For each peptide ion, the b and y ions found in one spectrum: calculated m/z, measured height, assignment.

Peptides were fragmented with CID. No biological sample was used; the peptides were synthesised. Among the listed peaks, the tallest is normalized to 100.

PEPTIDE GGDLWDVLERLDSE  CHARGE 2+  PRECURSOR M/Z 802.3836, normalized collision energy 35
- picco 230.077: 1 = b3
- picco 235.092: 8 = y2
- picco 343.161: 6 = b4
- picco 350.119: 7 = y3
- picco 431.219: 1 = y7++
- picco 463.203: 8 = y4
- picco 480.753: 1 = y8++
- picco 529.241: 21 = b5
- picco 538.267: 1 = y9++
- picco 571.285: 19 = b10++
- picco 619.305: 49 = y5
- picco 627.828: 13 = b11++
- picco 631.307: 3 = y10++
- picco 644.267: 13 = b6
- picco 685.341: 25 = b12++
- picco 687.849: 4 = y11++
- picco 728.857: 100 = b13++
- picco 743.336: 37 = b7
- picco 748.347: 44 = y6
- picco 856.420: 30 = b8
- picco 861.431: 59 = y7
- picco 960.500: 21 = y8
- picco 985.463: 36 = b9
- picco 1075.527: 49 = y9
- picco 1141.564: 48 = b10
- picco 1254.648: 65 = b11
- picco 1261.606: 21 = y10
- picco 1369.675: 64 = b12
- picco 1374.690: 1 = y11
- picco 1456.707: 4 = b13

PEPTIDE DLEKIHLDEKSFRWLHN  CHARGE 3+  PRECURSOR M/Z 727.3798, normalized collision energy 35
- picco 229.118: 8 = b2
- picco 270.120: 12 = y2
- picco 300.174: 1 = b5++
- picco 358.161: 12 = b3
- picco 363.196: 2 = y5++
- picco 383.204: 7 = y3
- picco 425.245: 6 = b7++
- picco 480.246: 27 = y7++
- picco 486.256: 15 = b4
- picco 544.293: 20 = y8++
- picco 547.280: 11 = b9++
- picco 569.283: 16 = y4
- picco 599.340: 38 = b5
- picco 608.815: 82 = y9++
- picco 611.327: 33 = b10++
- picco 654.843: 32 = b11++
- picco 666.328: 24 = y10++
- picco 736.399: 12 = b6
- picco 791.400: 100 = y12++
- picco 806.428: 16 = b13++
- picco 847.942: 95 = y13++
- picco 849.483: 40 = b7
- picco 872.453: 14 = y6
- picco 911.989: 47 = y14++
- picco 956.010: 75 = b15++
- picco 959.485: 26 = y7
- picco 964.510: 43 = b8
- picco 976.510: 41 = y15++
- picco 1024.539: 49 = b16++
- picco 1087.580: 2 = y8
- picco 1093.552: 12 = b9
- picco 1216.622: 3 = y9
- picco 1221.647: 2 = b10
- picco 1331.649: 2 = y10

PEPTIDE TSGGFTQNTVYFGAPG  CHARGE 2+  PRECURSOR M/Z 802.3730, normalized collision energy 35
- picco 244.129: 1 = y3
- picco 301.151: 2 = y4
- picco 303.130: 1 = b4
- picco 448.219: 6 = y5
- picco 450.198: 1 = b5
- picco 551.246: 2 = b6
- picco 611.282: 26 = y6
- picco 679.305: 6 = b7
- picco 710.351: 9 = y7
- picco 793.348: 41 = b8
- picco 894.395: 4 = b9
- picco 925.441: 7 = y9
- picco 993.464: 27 = b10
- picco 1053.500: 2 = y10
- picco 1154.548: 3 = y11
- picco 1156.527: 14 = b11
- picco 1301.616: 1 = y12
- picco 1303.595: 12 = b12
- picco 1358.638: 1 = y13
- picco 1360.617: 3 = b13
- picco 1415.659: 2 = y14
- picco 1431.654: 100 = b14

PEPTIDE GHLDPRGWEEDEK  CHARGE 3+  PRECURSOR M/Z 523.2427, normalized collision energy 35
- picco 195.088: 2 = b2
- picco 196.095: 1 = y3++
- picco 212.103: 1 = b4++
- picco 260.616: 1 = y4++
- picco 260.629: 1 = b5++
- picco 276.155: 2 = y2
- picco 308.172: 1 = b3
- picco 325.137: 1 = y5++
- picco 391.182: 1 = y3
- picco 423.199: 40 = b4
- picco 446.688: 1 = y7++
- picco 573.265: 100 = y9++
- picco 630.778: 1 = y10++
- picco 646.786: 6 = b11++
- picco 649.268: 1 = y5
- picco 676.353: 1 = b6
- picco 687.320: 2 = y11++
- picco 711.308: 1 = b12++
- picco 733.374: 1 = b7
- picco 755.850: 1 = y12++
- picco 835.347: 1 = y6
- picco 892.368: 1 = y7
- picco 919.453: 1 = b8

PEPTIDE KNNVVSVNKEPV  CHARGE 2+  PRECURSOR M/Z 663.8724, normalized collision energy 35
- picco 215.139: 47 = y2
- picco 243.145: 4 = b2
- picco 343.198: 1 = y6++
- picco 344.182: 4 = y3
- picco 357.188: 1 = b3
- picco 371.216: 2 = b7++
- picco 428.238: 2 = b8++
- picco 436.248: 1 = y8++
- picco 456.257: 7 = b4
- picco 472.277: 4 = y4
- picco 492.285: 2 = b9++
- picco 542.803: 5 = y10++
- picco 555.325: 22 = b5
- picco 556.807: 57 = b10++
- picco 586.320: 11 = y5
- picco 599.825: 2 = y11++
- picco 605.333: 23 = b11++
- picco 642.357: 5 = b6
- picco 685.388: 3 = y6
- picco 741.425: 20 = b7
- picco 772.420: 22 = y7
- picco 855.468: 10 = b8
- picco 871.488: 18 = y8
- picco 970.557: 3 = y9
- picco 983.563: 37 = b9
- picco 1084.600: 4 = y10
- picco 1112.606: 100 = b10
- picco 1198.643: 13 = y11
- picco 1209.659: 1 = b11

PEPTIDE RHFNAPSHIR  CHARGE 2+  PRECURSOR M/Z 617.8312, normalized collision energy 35
- picco 175.119: 2 = y1
- picco 288.203: 1 = y2
- picco 294.167: 2 = b2
- picco 313.662: 1 = b5++
- picco 340.696: 1 = y6++
- picco 425.262: 4 = y3
- picco 441.236: 2 = b3
- picco 471.251: 1 = y8++
- picco 474.233: 9 = b8++
- picco 512.294: 1 = y4
- picco 530.775: 6 = b9++
- picco 539.781: 11 = y9++
- picco 555.279: 4 = b4
- picco 609.347: 100 = y5
- picco 626.316: 4 = b5
- picco 680.384: 4 = y6
- picco 723.369: 2 = b6
- picco 794.427: 8 = y7
- picco 810.401: 3 = b7
- picco 941.495: 7 = y8
- picco 947.459: 5 = b8
- picco 1060.544: 12 = b9
- picco 1078.554: 16 = y9

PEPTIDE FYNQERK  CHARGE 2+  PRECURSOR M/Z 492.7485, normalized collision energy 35
- picco 147.113: 5 = y1
- picco 303.214: 42 = y2
- picco 311.139: 22 = b2
- picco 337.683: 30 = y5++
- picco 419.214: 49 = y6++
- picco 425.182: 11 = b3
- picco 432.257: 20 = y3
- picco 553.241: 3 = b4
- picco 560.315: 21 = y4
- picco 674.358: 100 = y5
- picco 682.283: 17 = b5
- picco 837.421: 19 = y6
- picco 838.384: 25 = b6

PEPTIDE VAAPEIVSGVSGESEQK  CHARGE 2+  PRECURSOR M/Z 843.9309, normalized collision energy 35
- picco 242.150: 1 = b3
- picco 275.171: 1 = y2
- picco 339.203: 1 = b4
- picco 404.214: 1 = y3
- picco 432.209: 1 = y8++
- picco 468.245: 2 = b5
- picco 491.246: 8 = y4
- picco 581.329: 10 = b6
- picco 610.312: 1 = y12++
- picco 620.289: 2 = y5
- picco 677.310: 13 = y6
- picco 680.398: 13 = b7
- picco 723.360: 100 = y14++
- picco 758.878: 34 = y15++
- picco 764.342: 29 = y7
- picco 767.430: 2 = b8
- picco 794.397: 1 = y16++
- picco 824.451: 5 = b9
- picco 863.411: 6 = y8
- picco 920.432: 24 = y9
- picco 923.520: 15 = b10
- picco 1007.464: 37 = y10
- picco 1010.552: 5 = b11
- picco 1067.573: 1 = b12
- picco 1106.532: 22 = y11
- picco 1196.616: 6 = b13
- picco 1219.616: 5 = y12
- picco 1283.648: 2 = b14
- picco 1348.659: 1 = y13
- picco 1412.690: 2 = b15
- picco 1445.712: 6 = y14
- picco 1516.749: 1 = y15
- picco 1540.749: 2 = b16

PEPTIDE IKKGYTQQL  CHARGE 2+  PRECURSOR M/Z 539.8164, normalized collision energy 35
- picco 214.155: 1 = b4++
- picco 242.186: 43 = b2
- picco 260.160: 16 = y2
- picco 346.211: 1 = b6++
- picco 370.281: 13 = b3
- picco 388.219: 5 = y3
- picco 410.240: 6 = b7++
- picco 427.303: 4 = b4
- picco 474.269: 100 = b8++
- picco 483.274: 91 = y8++
- picco 489.267: 13 = y4
- picco 590.366: 22 = b5
- picco 652.330: 3 = y5
- picco 691.414: 15 = b6
- picco 709.352: 8 = y6
- picco 819.472: 39 = b7
- picco 837.446: 81 = y7
- picco 947.531: 4 = b8
- picco 965.541: 7 = y8

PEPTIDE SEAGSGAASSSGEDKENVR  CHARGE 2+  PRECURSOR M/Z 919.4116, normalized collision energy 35
- picco 274.187: 1 = y2
- picco 288.119: 1 = b3
- picco 345.140: 2 = b4
- picco 388.230: 16 = y3
- picco 489.194: 2 = b6
- picco 517.249: 19 = y9++
- picco 517.273: 19 = y4
- picco 560.231: 3 = b7
- picco 604.281: 3 = y11++
- picco 631.268: 4 = b8
- picco 639.800: 4 = y12++
- picco 645.368: 59 = y5
- picco 675.318: 6 = y13++
- picco 703.829: 20 = y14++
- picco 718.300: 2 = b9
- picco 747.345: 14 = y15++
- picco 760.395: 33 = y6
- picco 775.856: 38 = y16++
- picco 782.822: 1 = b17++
- picco 805.332: 2 = b10
- picco 811.374: 100 = y17++
- picco 832.356: 1 = b18++
- picco 875.896: 6 = y18++
- picco 889.437: 6 = y7
- picco 892.364: 11 = b11
- picco 946.459: 29 = y8
- picco 949.386: 1 = b12
- picco 1033.491: 40 = y9
- picco 1078.428: 5 = b13
- picco 1120.523: 54 = y10
- picco 1193.455: 17 = b14
- picco 1207.555: 75 = y11
- picco 1278.592: 55 = y12
- picco 1321.550: 4 = b15
- picco 1349.629: 10 = y13
- picco 1406.651: 14 = y14
- picco 1450.593: 7 = b16
- picco 1493.683: 1 = y15
- picco 1550.704: 3 = y16
- picco 1564.636: 1 = b17
- picco 1621.741: 1 = y17
- picco 1663.704: 9 = b18